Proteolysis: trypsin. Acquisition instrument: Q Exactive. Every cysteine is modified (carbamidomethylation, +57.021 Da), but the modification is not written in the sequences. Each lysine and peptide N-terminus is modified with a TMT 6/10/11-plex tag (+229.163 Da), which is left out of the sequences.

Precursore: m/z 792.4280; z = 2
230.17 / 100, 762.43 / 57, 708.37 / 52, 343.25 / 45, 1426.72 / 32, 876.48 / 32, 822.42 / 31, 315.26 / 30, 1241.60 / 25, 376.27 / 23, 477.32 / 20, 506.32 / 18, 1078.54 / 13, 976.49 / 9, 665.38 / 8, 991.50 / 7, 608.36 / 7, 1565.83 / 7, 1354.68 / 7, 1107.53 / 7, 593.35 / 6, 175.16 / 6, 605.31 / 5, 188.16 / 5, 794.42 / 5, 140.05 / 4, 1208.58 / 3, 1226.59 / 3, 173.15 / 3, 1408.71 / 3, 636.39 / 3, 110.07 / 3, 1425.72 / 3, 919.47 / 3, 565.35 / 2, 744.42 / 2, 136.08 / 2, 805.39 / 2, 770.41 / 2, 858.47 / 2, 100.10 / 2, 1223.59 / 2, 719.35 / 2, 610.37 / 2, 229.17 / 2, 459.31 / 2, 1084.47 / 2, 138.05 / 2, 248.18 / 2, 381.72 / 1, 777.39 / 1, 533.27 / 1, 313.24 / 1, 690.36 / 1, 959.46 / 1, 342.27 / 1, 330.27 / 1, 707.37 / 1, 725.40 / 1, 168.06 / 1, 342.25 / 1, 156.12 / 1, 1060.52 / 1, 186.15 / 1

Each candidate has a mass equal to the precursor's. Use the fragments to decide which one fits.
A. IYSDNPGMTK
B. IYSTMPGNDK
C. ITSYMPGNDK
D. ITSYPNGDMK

The answer is A.

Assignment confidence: 99%
Fragment matches:
230.17 → whole tag
762.43 → y5
708.37 → b4
343.25 → b1
876.48 → y6
822.42 → b5
315.26 → a1
1241.60 → y9
376.27 → y1
477.32 → y2
506.32 → b2
1078.54 → y8
976.49 → b7
665.38 → y4
991.50 → y7
608.36 → y3
1107.53 → b8
593.35 → b3
794.42 → a5
1208.58 → b9
919.47 → b6
565.35 → a3
744.42 → y5-H2O
136.08 → imm Y
805.39 → b5-NH3
858.47 → y6-H2O
1223.59 → y9-H2O
459.31 → y2-H2O
381.72 → y5^2
690.36 → b4-H2O
959.46 → b7-NH3
1060.52 → y8-H2O